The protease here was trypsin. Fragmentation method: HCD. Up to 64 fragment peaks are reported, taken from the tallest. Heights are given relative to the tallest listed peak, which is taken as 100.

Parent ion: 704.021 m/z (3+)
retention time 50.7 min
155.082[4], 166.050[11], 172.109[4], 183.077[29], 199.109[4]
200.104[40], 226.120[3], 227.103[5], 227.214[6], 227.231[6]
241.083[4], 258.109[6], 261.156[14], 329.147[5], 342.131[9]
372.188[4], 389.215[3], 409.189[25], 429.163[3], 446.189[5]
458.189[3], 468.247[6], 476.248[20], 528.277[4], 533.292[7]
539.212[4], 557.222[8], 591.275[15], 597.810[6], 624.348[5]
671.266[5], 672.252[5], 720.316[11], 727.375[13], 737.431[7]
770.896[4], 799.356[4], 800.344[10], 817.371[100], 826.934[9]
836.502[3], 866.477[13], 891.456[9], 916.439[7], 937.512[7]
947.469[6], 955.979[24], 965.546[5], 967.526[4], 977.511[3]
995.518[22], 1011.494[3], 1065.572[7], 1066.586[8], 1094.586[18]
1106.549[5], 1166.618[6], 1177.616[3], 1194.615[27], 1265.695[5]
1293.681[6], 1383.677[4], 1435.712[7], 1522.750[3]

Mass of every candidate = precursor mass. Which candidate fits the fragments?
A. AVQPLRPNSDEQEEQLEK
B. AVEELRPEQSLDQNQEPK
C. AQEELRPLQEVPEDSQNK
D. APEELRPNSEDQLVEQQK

AQEELRPLQEVPEDSQNK (C).

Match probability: 0.99
Peak assignments:
- a2, 172.109
- b2-NH3, 183.077
- internal PE-CO, 199.109
- b2, 200.104
- internal PE, 227.103
- internal QE, 258.109
- y2, 261.156
- b3, 329.147
- internal PED, 342.131
- y3-NH3, 372.188
- y3, 389.215
- y7(2+), 409.189
- internal PEDS, 429.163
- b4, 458.189
- internal PLQE, 468.247
- y4, 476.248
- internal EELR, 528.277
- b9(2+), 533.292
- internal PEDSQ, 557.222
- y5, 591.275
- b10(2+), 597.810
- internal PEDSQN, 671.266
- y6, 720.316
- b6, 727.375
- y7-H2O, 799.356
- y7-NH3, 800.344
- y7, 817.371
- y14(2+), 826.934
- y15(2+), 891.456
- y8, 916.439
- b8, 937.512
- y16-NH3(2+), 947.469
- y16(2+), 955.979
- y17-NH3(2+), 1011.494
- b9, 1065.572
- a10, 1166.618
- b10, 1194.615
- a11, 1265.695
- b11, 1293.681
- y12, 1383.677
- y13-NH3, 1522.750